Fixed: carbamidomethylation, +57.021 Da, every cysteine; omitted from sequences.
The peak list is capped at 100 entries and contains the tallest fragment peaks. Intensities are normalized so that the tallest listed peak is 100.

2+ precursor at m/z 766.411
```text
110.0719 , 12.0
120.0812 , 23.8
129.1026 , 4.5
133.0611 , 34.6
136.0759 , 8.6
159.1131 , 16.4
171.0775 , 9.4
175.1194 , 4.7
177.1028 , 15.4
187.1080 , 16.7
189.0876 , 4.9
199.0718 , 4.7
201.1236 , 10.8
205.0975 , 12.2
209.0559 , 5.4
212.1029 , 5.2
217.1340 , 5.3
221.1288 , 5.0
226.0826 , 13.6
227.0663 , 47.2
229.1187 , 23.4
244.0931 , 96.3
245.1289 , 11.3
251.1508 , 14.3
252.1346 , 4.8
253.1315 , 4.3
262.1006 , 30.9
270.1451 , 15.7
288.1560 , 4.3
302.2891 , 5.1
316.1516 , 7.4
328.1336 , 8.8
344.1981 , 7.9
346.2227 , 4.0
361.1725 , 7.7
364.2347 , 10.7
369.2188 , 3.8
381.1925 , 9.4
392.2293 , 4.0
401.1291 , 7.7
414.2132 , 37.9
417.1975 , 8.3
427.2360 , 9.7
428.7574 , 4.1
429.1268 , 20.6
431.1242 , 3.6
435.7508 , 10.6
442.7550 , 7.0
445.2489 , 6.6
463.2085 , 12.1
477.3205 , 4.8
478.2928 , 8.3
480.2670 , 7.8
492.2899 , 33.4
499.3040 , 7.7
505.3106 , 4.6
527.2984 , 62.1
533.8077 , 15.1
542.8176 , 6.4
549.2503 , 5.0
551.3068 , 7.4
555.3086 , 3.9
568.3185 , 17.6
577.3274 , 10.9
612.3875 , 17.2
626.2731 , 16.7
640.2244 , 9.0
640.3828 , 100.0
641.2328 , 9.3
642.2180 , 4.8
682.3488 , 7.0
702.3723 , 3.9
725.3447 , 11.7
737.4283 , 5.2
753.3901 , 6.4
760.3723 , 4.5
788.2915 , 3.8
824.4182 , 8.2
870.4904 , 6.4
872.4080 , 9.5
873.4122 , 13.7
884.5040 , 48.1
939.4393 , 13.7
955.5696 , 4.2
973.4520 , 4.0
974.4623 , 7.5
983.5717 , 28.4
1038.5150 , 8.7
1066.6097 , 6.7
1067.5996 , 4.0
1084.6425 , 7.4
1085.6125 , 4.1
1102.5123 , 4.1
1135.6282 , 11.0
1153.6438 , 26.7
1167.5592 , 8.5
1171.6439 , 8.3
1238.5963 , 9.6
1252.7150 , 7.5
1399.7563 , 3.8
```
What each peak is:
133.0611 → y1
262.1006 → y2
361.1725 → y3
549.2503 → y5
414.2132 → b3
527.2984 → b4
640.3828 → b5
737.4283 → b6
369.2188 → b6 2+
884.5040 → b7
442.7550 → b7 2+
983.5717 → b8
492.2899 → b8 2+
542.8176 → b9 2+
1171.6439 → b10
1399.7563 → b12
244.0931 → y2-H2O
1066.6097 → b9-H2O
533.8077 → b9-H2O 2+
1153.6438 → b10-H2O
577.3274 → b10-H2O 2+
1252.7150 → b11-H2O
499.3040 → a4
612.3875 → a5
159.1131 → int SV-CO
171.0775 → int TS-H2O
187.1080 → int SV
189.0876 → int TS
201.1236 → int VT
217.1340 → int PF-CO
229.1187 → int VE
245.1289 → int PF
251.1508 → int LH
270.1451 → int VTS-H2O
288.1560 → int VTS
316.1516 → int SVE
344.1981 → int PFV
364.2347 → int LHL
417.1975 → int TSVE
477.3205 → int LHLL
110.0719 → imm(H)
120.0812 → imm(F)
136.0759 → imm(Y)
Sequences that fit:
1. YLHLLPFVTSVEN | confident
Elemental formula: C73H110N16O20
Explained intensity: 63%
Bonds covered: 10 of 12
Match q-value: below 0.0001
From protein: Small ribosomal subunit protein bS18c (rps18, D1J7B6)
Taxon: Ectocarpus siliculosus
Measured neutral mass: 1530.807 Da
Residues the ladder does not order: Y1-H3

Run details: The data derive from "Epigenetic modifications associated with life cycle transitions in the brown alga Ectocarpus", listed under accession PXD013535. The sample derives from Ectocarpus siliculosus. Conditions of this sample: strain: Ec32; material: histones from isolated nuclei; extract: acid-extracted histones, SDS-PAGE gel band, protease digest. Cleavage enzyme: trypsin. The spectra come from Q Exactive HF-X, and fragmentation was by HCD.